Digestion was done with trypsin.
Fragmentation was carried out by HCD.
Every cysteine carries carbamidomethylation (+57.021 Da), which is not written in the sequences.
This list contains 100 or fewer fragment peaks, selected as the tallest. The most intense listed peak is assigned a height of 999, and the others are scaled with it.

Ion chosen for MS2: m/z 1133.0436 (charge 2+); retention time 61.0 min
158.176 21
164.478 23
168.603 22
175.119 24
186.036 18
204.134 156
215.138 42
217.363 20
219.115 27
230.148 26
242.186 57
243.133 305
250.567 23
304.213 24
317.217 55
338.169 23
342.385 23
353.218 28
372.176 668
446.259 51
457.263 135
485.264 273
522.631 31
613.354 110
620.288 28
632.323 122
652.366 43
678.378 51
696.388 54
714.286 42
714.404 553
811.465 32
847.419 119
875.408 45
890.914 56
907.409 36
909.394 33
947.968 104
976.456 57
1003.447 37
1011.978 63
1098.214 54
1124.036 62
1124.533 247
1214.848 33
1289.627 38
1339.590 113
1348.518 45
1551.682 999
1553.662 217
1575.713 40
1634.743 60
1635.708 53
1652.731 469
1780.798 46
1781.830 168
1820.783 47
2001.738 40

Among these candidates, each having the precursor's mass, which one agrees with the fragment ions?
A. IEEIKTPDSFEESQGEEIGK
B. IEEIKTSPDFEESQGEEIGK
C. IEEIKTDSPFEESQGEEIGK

A

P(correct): 99%
Fragment ions: 204.13: y2, 215.14: a2, 230.15: int(KT), 242.19: int(IK), 243.13: b2, 317.22: y3, 372.18: b3, 446.26: y4, 457.26: a4, 485.26: b4, 613.35: b5, 632.32: y6, 696.39: b6-H2O, 714.40: b6, 811.47: b7, 847.42: y8, 890.91: y16++, 976.46: y9, 1011.98: y18++, 1124.04: prec-H2O++, 1124.53: prec-NH3++, 1289.63: b11, 1339.59: y12, 1551.68: y14, 1635.71: y15-NH3, 1652.73: y15, 1780.80: y16